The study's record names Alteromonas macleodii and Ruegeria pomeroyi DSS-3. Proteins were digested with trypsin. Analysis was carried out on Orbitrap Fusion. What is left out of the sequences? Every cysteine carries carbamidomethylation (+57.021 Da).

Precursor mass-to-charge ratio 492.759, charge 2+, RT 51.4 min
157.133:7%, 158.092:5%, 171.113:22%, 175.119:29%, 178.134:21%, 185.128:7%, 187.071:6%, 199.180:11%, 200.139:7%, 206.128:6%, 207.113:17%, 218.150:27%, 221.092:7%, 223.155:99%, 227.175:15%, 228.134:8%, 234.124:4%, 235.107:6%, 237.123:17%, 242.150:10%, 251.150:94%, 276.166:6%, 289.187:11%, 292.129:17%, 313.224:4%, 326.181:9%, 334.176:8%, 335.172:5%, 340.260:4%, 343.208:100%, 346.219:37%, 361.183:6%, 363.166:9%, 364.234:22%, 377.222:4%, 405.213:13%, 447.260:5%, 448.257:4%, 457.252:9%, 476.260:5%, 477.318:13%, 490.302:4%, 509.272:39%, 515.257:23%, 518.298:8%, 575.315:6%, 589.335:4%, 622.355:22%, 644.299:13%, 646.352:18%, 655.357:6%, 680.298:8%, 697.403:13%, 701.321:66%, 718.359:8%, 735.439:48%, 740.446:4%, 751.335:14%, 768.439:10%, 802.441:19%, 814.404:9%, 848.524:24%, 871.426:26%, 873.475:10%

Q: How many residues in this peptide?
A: Peptide length = 10 residues.

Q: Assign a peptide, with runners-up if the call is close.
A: LGLGEGDPAR (99%)

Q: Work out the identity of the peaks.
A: y1-NH3 158.092; b2 171.113; y1 175.119; internal-GLG 228.134; y3-NH3 326.181; y3 343.208; b6-H2O 509.272; y5 515.257; y6 644.299; y7 701.321; y8 814.404; y9 871.426
Another precursor seems to contribute: HLIIYGAAK, charge 2, m/z 493.30; its peaks: y2 218.150; b2 251.150; y3 289.187; b3 364.234; b4 477.318; y6 622.355; b6 697.403; y7 735.439; b7 768.439; y8 848.524